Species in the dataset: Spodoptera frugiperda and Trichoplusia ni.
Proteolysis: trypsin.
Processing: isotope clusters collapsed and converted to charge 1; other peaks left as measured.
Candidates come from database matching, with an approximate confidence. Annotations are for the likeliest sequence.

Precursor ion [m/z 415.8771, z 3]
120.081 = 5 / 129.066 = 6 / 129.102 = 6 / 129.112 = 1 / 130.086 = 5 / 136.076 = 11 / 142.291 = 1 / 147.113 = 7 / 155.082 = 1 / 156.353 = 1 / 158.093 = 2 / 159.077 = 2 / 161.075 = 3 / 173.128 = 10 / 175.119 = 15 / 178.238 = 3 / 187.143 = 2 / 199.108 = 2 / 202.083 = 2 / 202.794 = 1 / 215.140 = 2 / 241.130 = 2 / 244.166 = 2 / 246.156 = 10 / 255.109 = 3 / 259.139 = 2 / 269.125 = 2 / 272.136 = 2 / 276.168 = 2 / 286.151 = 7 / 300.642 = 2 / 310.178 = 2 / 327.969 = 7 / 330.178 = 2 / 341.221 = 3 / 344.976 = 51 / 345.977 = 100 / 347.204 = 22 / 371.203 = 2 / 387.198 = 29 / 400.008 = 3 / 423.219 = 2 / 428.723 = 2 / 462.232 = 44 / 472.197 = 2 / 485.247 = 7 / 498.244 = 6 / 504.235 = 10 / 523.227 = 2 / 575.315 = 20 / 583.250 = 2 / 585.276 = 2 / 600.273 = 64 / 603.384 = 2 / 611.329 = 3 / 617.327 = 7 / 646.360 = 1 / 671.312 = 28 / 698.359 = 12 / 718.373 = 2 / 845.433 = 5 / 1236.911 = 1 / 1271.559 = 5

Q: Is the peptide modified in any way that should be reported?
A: Yes, deamidation on N8.

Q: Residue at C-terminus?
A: Arginine, i.e. R.

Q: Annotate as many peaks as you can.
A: 175.119 [y1], 276.168 [y2], 347.204 [y3], 462.232 [y4], 575.315 [y5], 646.360 [y6], 272.136 [b2], 371.203 [b3], 485.247 [b4], 600.273 [b5], 300.642 [b5^2], 671.312 [b6], 158.093 [y1-17], 259.139 [y2-17], 330.178 [y3-17], 255.109 [b2-17], 583.250 [b5-17], 129.112 [R immonium]

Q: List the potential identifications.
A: DRVNDALN(+0.98)ATR
Chance of being right: 99%

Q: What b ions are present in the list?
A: b2, b3, b4, b5 and b6.

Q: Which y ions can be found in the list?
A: y1, y2, y3, y4, y5 and y6.